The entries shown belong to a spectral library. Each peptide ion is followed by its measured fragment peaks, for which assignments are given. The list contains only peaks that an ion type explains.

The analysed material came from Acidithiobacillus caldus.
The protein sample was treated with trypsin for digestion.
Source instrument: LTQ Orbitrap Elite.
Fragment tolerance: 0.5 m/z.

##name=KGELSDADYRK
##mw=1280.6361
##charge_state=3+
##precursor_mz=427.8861
Mz:147.13 height:0.01 assignment:y1
Mz:233.63 height:0.19 assignment:y3(2+)
Mz:303.21 height:0.03 assignment:y2
Mz:326.71 height:0.82 assignment:y5(2+)
Mz:385.31 height:0.12 assignment:y10(3+)
Mz:411.27 height:0.08 assignment:b4-17
Mz:422.22 height:1.00 assignment:precursor-18(3+)
Mz:466.33 height:0.14 assignment:y3
Mz:467.31 height:0.04 assignment:y3 M+1
Mz:484.29 height:0.07 assignment:y8(2+)
Mz:548.81 height:0.07 assignment:y9(2+)
Mz:577.34 height:0.71 assignment:y10(2+)
Mz:581.36 height:0.07 assignment:y4
Mz:630.37 height:0.32 assignment:b6
Mz:631.43 height:0.09 assignment:b6 M+1
Mz:652.38 height:0.03 assignment:y5
Mz:767.46 height:0.02 assignment:y6
Mz:799.40 height:0.03 assignment:b8-17
Mz:800.37 height:0.01 assignment:b8-17 M+1
Mz:816.46 height:0.08 assignment:b8
Mz:817.45 height:0.02 assignment:b8 M+1
END
How sure: 99%